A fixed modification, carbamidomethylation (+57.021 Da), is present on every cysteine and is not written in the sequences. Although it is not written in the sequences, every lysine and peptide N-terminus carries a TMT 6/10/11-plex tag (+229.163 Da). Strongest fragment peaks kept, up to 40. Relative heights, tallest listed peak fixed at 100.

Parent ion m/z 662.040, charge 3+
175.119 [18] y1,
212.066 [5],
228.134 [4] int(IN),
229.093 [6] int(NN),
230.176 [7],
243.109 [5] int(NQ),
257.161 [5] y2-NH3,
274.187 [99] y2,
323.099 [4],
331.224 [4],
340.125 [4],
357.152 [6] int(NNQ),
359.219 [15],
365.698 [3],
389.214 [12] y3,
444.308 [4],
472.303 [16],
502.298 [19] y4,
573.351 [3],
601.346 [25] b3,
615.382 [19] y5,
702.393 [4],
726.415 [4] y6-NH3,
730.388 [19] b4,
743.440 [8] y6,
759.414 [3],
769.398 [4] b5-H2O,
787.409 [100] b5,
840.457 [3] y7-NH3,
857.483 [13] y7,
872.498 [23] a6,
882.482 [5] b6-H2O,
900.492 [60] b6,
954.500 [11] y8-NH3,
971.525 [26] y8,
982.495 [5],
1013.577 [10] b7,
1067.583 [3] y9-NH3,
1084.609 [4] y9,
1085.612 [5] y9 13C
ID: EIEEGLINNQILDVR
Assignment confidence: 99%
Competing matches: none
Theoretical neutral mass: 1983.0840 Da
Backbone bonds with an ion: 12 of 14
Organism: Escherichia coli
Observed mass: 1983.098 Da

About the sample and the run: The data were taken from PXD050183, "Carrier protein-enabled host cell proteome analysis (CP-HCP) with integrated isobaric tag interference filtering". Organism of origin: Escherichia coli. Sample conditions: strain: DH5-alpha; material: cell lysate digest; medium: LB broth. Protease: trypsin. Fragment spectra were generated by HCD and measured on Orbitrap Fusion.